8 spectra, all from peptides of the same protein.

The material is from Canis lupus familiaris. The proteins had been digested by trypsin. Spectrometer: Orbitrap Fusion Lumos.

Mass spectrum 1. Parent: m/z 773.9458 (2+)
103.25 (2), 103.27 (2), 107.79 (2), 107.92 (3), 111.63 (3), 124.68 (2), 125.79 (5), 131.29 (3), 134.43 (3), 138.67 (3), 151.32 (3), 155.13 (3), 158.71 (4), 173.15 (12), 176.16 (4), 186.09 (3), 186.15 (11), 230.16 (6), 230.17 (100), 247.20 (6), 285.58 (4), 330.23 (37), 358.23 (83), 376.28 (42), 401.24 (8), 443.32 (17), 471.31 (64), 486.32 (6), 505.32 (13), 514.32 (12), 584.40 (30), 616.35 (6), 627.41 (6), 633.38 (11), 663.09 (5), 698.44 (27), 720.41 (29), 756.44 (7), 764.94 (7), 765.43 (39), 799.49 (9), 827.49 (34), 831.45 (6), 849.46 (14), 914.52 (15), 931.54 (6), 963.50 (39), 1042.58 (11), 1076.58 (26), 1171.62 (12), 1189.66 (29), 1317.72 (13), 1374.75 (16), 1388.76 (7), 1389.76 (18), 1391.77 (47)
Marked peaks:
y1 +K[TMT6plex] 376.28
y2 +E 505.32
y3 +Q 633.38
y4 +S 720.41
y5 +E 849.46
y6 +N 963.50
y7 +L 1076.58
y8 +L 1189.66
b1 +[TMT6plex]-Q 358.23
b2 +L 471.31
b3 +L 584.40
b4 +N 698.44
b5 +E 827.49
b6 +S 914.52
b7 +Q 1042.58
b8 +E 1171.62
y3-NH3 616.35
y5-H2O 831.45
a1 330.23
a2 443.32
a5 799.49
p-H2O^2 764.94
p-NH3^2 765.43
intact tag 230.17
Sequences that fit:
  [TMT6plex]-QLLNESQEK[TMT6plex] [99%]

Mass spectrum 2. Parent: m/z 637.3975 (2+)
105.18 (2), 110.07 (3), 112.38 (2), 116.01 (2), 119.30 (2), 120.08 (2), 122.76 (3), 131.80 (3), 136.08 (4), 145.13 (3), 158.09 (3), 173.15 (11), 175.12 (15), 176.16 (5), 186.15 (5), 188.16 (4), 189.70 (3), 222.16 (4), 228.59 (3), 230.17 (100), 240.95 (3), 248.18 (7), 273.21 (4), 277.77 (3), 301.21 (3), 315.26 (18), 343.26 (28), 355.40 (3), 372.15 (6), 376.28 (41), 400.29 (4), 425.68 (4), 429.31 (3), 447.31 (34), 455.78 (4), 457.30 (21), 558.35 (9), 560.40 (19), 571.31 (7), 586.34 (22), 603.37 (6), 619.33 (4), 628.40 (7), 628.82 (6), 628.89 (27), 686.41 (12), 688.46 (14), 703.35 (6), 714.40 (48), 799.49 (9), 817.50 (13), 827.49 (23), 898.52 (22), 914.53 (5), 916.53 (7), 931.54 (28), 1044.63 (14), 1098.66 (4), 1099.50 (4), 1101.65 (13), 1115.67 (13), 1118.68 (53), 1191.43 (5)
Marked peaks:
y1 +K[TMT6plex] 376.28
y2 +A 447.31
y3 +I 560.40
y4 +Q 688.46
y5 +E 817.50
y6 +N 931.54
b1 +[TMT6plex]-L 343.26
b2 +N 457.30
b3 +E 586.34
b4 +Q 714.40
b5 +I 827.49
b6 +A 898.52
y5-H2O 799.49
a1 315.26
a2 429.31
a3 558.35
a4 686.41
p-H2O^2 628.40
p-NH3^2 628.89
NEQ internal 372.15
intact tag 230.17
Sequences that fit:
  [TMT6plex]-LNEQIAK[TMT6plex] [99%]

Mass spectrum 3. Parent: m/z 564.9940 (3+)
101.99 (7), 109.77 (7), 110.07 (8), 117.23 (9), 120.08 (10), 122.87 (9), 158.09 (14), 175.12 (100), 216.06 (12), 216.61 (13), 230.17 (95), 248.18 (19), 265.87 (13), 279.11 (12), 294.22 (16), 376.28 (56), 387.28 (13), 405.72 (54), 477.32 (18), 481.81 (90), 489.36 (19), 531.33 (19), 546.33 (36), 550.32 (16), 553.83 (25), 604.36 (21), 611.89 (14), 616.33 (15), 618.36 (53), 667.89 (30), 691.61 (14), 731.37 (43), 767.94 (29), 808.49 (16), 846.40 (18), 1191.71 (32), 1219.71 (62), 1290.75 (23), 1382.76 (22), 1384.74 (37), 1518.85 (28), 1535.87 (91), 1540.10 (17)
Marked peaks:
y1 +R 175.12
y6 731.37
y7 +D 846.40
b1^2 +[TMT6plex]-K[TMT6plex] 294.22
b4^2 +FLD 481.81
b5^2 +E 546.33
b6 +Q 1219.71
b7 +A 1290.75
b9 +ID 1518.85
y1-NH3 158.09
a6 1191.71
imm F 120.08
intact tag 230.17
Sequences that fit:
  [TMT6plex]-K[TMT6plex]FLDEQAIDR [99%]

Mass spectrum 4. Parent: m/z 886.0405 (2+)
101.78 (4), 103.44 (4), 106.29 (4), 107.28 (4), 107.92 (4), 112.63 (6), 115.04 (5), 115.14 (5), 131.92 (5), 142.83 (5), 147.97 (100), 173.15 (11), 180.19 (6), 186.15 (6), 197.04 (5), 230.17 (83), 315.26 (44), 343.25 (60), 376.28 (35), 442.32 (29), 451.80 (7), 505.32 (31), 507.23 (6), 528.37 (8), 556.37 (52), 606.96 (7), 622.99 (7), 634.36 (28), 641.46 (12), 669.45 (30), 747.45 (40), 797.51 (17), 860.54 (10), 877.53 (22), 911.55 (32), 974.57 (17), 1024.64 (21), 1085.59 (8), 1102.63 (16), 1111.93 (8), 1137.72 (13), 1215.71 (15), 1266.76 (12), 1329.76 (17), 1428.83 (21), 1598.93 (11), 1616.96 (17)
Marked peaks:
y1 +K[TMT6plex] 376.28
y2 +E 505.32
y3 +E 634.36
y4 +L 747.45
y5 +I 860.54
y6 +N 974.57
y7 +Q 1102.63
y8 +L 1215.71
y9 +N 1329.76
y10 +V 1428.83
b1 +[TMT6plex]-I 343.25
b2 +V 442.32
b3 +N 556.37
b4 +L 669.45
b5 +Q 797.51
b6 +N 911.55
b7 +I 1024.64
b8 +L 1137.72
b9 +E 1266.76
a1 315.26
a3 528.37
a4 641.46
p-NH3^2 877.53
intact tag 230.17
Sequences that fit:
  [TMT6plex]-IVNLQNILEEK[TMT6plex] [99%]

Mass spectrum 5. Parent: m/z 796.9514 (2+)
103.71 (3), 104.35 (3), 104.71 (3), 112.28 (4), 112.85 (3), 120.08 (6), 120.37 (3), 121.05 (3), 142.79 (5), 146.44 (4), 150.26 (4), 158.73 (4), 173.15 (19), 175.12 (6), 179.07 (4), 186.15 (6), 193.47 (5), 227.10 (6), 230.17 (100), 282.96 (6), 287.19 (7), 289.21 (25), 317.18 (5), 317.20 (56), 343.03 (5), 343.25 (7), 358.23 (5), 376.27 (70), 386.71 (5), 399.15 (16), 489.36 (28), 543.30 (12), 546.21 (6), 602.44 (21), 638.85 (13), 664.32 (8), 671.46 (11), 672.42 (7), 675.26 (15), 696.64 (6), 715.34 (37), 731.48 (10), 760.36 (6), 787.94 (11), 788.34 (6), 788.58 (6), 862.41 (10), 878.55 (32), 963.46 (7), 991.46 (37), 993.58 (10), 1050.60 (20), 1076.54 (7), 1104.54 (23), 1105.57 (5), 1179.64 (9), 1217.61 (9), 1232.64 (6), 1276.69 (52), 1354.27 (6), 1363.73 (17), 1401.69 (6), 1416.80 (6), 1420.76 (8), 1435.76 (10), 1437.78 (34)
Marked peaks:
y1 +K[TMT6plex] 376.27
y2 +L 489.36
y3 +I 602.44
y4 +E 731.48
y5 +F 878.55
y6 +D 993.58
y7 +G 1050.60
y8 +E 1179.64
y9 +P 1276.69
y9^2 638.85
b1 +[TMT6plex]-S 317.20
b3 +PE 543.30
b5 +GD 715.34
b6 +F 862.41
b7 +E 991.46
b8 +I 1104.54
b9 +L 1217.61
a1 289.21
a7 963.46
a8 1076.54
p-H2O^2 787.94
PE internal 227.10
PEGD internal 399.15
PEGDFE internal 675.26
imm F 120.08
intact tag 230.17
Sequences that fit:
  [TMT6plex]-SPEGDFEILK[TMT6plex] [99%]

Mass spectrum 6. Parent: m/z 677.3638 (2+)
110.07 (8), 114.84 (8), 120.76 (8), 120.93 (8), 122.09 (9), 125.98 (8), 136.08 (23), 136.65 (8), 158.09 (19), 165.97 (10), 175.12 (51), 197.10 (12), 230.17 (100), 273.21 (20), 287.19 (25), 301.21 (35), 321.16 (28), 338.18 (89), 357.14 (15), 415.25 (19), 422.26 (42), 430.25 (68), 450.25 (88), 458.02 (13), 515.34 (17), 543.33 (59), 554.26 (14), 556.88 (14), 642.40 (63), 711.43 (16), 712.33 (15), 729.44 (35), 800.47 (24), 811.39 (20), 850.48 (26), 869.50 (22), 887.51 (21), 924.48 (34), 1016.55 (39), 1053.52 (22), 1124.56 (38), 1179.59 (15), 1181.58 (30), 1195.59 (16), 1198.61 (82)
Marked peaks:
y1 +R 175.12
y2 +Y 338.18
y4 +SE 554.26
y6 +SA 712.33
y7 +V 811.39
y8 +I 924.48
y9 +E 1053.52
b1 +[TMT6plex]-A 301.21
b2 +E 430.25
b3 +I 543.33
b4 +V 642.40
b5 +S 729.44
b6 +A 800.47
b7 +S 887.51
b8 +E 1016.55
y1-NH3 158.09
y2-NH3 321.16
b5-H2O 711.43
b7-H2O 869.50
a1 273.21
a3 515.34
imm Y 136.08
intact tag 230.17
Sequences that fit:
  [TMT6plex]-AEIVSASEYR [99%]

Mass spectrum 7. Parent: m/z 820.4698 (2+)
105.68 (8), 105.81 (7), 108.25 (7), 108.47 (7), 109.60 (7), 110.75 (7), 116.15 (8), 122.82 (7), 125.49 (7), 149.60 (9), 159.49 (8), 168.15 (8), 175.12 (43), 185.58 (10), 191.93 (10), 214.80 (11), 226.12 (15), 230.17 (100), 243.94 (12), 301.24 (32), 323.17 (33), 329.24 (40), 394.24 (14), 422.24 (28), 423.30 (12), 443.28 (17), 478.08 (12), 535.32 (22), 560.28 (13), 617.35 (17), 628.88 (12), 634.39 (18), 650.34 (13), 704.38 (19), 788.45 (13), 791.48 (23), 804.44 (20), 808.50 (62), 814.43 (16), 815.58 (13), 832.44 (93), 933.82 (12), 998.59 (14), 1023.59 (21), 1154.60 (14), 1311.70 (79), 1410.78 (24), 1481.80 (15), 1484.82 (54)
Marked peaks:
y1 +R 175.12
y7 808.50
y9 +SQ 1023.59
y12 +NSS 1311.70
b1 +[TMT6plex]-V 329.24
b2 +N 443.28
b4 +SS 617.35
b5 +S 704.38
b6 +Q 832.44
b9 +PPQ 1154.60
y7-NH3 791.48
b6-H2O 814.43
a1 301.24
a6 804.44
QP internal 226.12
QPP internal 323.17
PPQV internal 422.24
PPQVL internal 535.32
PPQVLV internal 634.39
intact tag 230.17
Sequences that fit:
  [TMT6plex]-VNSSSQPPQVLVR [99%]

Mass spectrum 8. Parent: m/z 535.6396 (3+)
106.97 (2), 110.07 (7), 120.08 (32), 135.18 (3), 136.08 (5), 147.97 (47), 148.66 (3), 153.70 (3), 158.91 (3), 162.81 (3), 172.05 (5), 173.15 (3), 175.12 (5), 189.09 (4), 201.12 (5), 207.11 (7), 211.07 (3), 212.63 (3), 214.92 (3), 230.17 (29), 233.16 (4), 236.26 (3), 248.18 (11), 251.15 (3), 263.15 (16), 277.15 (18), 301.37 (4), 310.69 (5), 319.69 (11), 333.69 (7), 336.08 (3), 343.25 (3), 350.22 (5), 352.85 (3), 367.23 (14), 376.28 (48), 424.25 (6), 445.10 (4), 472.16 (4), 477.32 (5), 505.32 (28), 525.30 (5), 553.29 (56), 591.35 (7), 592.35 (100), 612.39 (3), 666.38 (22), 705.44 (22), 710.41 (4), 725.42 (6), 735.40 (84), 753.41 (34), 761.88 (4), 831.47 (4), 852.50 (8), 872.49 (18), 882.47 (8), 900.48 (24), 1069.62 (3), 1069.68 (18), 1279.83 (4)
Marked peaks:
y1 +K[TMT6plex] 376.28
y2 +E 505.32
y3 +S 592.35
y4 +L 705.44
y5 +F 852.50
b1 +[TMT6plex]-H 367.23
b2 +G 424.25
b2^2 212.63
b3 +E 553.29
b3^2 277.15
b4 +I 666.38
b4^2 333.69
b5 +S 753.41
b6 +F 900.48
b5-H2O 735.40
b6-H2O 882.47
a3 525.30
a6 872.49
IS internal 201.12
imm H 110.07
imm F 120.08
intact tag 230.17
Sequences that fit:
  [TMT6plex]-HGEISFLSEK[TMT6plex] [99%]

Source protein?
A-kinase anchoring protein 9 (AKAP9, A0A8C0T9C7).